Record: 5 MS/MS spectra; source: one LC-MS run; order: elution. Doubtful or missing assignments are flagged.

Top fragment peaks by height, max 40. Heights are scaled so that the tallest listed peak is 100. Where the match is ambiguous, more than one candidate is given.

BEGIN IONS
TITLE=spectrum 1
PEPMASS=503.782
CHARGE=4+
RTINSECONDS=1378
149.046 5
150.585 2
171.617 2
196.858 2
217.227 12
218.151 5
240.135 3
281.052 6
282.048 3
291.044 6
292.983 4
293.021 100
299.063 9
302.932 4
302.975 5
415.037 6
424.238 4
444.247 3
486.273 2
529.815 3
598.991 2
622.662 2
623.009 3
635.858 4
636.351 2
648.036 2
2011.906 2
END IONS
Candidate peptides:
1) LLVC(cam)QVC(cam)IKLADINGPAK: 0.60
Neutral mass: 2011.099 Da
Fragment matches: 218.151: y2 | 486.273: b4

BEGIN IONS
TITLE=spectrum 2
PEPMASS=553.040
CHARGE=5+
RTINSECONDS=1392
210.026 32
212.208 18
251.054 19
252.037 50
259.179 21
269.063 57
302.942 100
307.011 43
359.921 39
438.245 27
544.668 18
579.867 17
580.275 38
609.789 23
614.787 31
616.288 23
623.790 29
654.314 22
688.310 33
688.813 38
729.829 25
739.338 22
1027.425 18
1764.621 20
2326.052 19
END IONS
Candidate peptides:
1) RGHRHQEEESETEEDEEDTPGHK: 0.90
Backbone bonds with an ion: 6 of 22 | Protein: Filaggrin-2 (FLG2, Q5D862) | Location: 104-126 | Neutral mass: 2760.164 Da
Fragment matches: 580.275: b9 2+ | 688.813: b11 2+ 13C | 688.310: b11 2+ | 614.787: b10-H2O 2+ | 623.790: b10 2+ | 438.245: y4 | 729.829: b12-H2O 2+ | 654.314: y6 | 1027.425: y9

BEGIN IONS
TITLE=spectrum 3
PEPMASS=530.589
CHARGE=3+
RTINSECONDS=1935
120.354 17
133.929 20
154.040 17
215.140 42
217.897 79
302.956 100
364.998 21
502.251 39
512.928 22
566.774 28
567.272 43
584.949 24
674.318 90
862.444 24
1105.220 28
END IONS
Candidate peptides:
1) EISQEAREGTQGER: 0.60
Neutral mass: 1588.745 Da
Fragment matches: 674.318: y12 2+ | 215.140: a2 | 502.251: y9 2+ | 566.774: y10 2+

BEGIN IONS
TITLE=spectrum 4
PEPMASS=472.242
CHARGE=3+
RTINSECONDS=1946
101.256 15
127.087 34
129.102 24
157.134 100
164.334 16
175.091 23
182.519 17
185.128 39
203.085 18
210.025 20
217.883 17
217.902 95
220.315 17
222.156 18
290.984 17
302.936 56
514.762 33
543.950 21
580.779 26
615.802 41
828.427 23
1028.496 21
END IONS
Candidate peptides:
1) ALAMAESTEKHAR: 0.90
Backbone bonds with an ion: 3 of 12 | Protein: E3 ubiquitin-protein ligase HUWE1 (HUWE1, Q7Z6Z7) | Location: 2163-2175 | Neutral mass: 1413.704 Da
Fragment matches: 157.134: a2 | 615.802: y11 2+ | 185.128: b2 | 514.762: y9 2+ | 828.427: y7 | 1028.496: y9

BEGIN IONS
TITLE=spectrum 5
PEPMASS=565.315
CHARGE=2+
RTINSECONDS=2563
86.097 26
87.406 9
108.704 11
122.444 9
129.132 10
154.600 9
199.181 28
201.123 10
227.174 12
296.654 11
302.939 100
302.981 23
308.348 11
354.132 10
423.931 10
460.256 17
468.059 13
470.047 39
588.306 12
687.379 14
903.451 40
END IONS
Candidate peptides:
1) LLSEVQPTSR: 0.90
Backbone bonds with an ion: 4 of 9 | Protein: Protein NYNRIN (NYNRIN, Q9P2P1) | Location: 699-708 | Neutral mass: 1128.615 Da
Fragment matches: 903.451: y8 | 199.181: a2 | 86.097: L/I immonium | 460.256: y4 | 687.379: y6 | 588.306: y5 | 227.174: b2

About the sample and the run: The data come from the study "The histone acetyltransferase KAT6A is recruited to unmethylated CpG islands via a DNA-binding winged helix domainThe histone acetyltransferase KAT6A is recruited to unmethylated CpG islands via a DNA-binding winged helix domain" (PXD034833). This one is from Homo sapiens. Recorded for this sample: strain: HEK293; material: cells; extract: FLAG immunoprecipitation. Enzyme used for proteolysis: trypsin. Setup: Q Exactive HF, HCD.